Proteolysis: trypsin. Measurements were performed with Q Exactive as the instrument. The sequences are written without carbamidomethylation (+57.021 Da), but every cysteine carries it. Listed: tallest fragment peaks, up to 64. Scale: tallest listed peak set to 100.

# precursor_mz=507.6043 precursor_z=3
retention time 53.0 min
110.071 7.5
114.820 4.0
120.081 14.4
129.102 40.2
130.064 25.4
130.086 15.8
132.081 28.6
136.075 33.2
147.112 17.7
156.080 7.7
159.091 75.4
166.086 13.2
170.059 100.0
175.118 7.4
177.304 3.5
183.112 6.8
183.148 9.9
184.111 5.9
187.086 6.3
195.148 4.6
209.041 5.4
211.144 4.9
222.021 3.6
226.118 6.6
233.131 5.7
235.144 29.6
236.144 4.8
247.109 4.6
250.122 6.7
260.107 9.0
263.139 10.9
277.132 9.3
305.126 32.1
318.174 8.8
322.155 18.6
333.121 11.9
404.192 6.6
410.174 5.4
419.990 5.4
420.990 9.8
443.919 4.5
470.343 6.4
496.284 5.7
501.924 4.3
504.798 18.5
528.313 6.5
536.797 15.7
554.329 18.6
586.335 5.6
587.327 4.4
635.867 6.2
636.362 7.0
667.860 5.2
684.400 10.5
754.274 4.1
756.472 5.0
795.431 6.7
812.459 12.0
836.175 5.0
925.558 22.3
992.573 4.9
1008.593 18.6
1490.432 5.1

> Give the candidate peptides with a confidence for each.
1) WYVM[+15.9949]IQRPLGNK | 99%

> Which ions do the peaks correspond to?
y1-H2O = 129.102 | y1-NH3 = 130.086 | imm(Y) = 136.075 | y1 = 147.112 | imm(W) = 159.091 | y3 = 318.174 | a2 = 322.155 | internal YVM[+15.9949] = 410.174 | prec-NH3^3 = 501.924 | y9-CH4SO^2 = 504.798 | y5 = 528.313 | y9^2 = 536.797 | y10-CH4SO^2 = 554.329 | y10^2 = 586.335 | y11-CH4SO^2 = 635.867 | y11^2 = 667.860 | y7 = 812.459 | y8 = 925.558 | y9-CH4SO = 1008.593